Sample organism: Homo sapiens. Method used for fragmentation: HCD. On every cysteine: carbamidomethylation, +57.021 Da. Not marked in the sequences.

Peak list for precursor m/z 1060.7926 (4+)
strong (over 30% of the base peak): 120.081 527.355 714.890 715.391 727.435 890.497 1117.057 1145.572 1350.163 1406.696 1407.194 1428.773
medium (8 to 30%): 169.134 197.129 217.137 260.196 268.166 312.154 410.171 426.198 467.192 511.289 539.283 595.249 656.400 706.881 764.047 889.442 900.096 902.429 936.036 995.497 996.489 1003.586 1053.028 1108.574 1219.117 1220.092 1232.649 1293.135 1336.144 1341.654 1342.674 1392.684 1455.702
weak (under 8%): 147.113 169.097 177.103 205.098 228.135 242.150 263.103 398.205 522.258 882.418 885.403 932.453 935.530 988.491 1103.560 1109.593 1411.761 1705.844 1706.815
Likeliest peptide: MLSVAGADHIITMDLHASQIQGFFDIPVDNLYAEPAVLK [99%]
Mods: none
Monoisotopic mass: 4239.1384 Da
Precursor mass error: +0.7 ppm
Intensity explained: 86%
Protein: Ribose-phosphate pyrophosphokinase 1 (PRPS1, P60891)
Observed mass: 4239.141 Da
Assigned peaks: 120.081 (immonium F) | 147.113 (y1) | 169.097 (int. PA) | 169.134 (int. PV-28) | 177.103 (int. GF-28) | 197.129 (int. PV) | 205.098 (int. GF) | 217.137 (a2) | 228.135 (int. NL) | 242.150 (int. QI) | 260.196 (y2) | 263.103 (int. FD) | 268.166 (int. PAV) | 312.154 (int. PVD) | 410.171 (int. FFD) | 426.198 (int. PVDN) | 467.192 (int. GFFD) | 527.355 (y5) | 539.283 (int. PVDNL) | 656.400 (y6) | 714.890 (y13^2+) | 715.391 (y13^2+ isotope) | 727.435 (y7) | 764.047 (b22^3+) | 882.418 (b9) | 890.497 (y8) | 932.453 (b18^2+) | 995.497 (b10) | 996.489 (b19^2+) | 1003.586 (y9) | 1053.028 (b20^2+) | 1108.574 (b11) | 1117.057 (b21^2+) | 1145.572 (b22^2+) | 1219.117 (b23^2+) | 1232.649 (y11) | 1341.654 (b25-17^2+) | 1350.163 (b25^2+) | 1406.696 (b26^2+) | 1407.194 (b26^2+ isotope) | 1411.761 (y13-17) | 1428.773 (y13) | 1455.702 (b14) | 1705.844 (b16)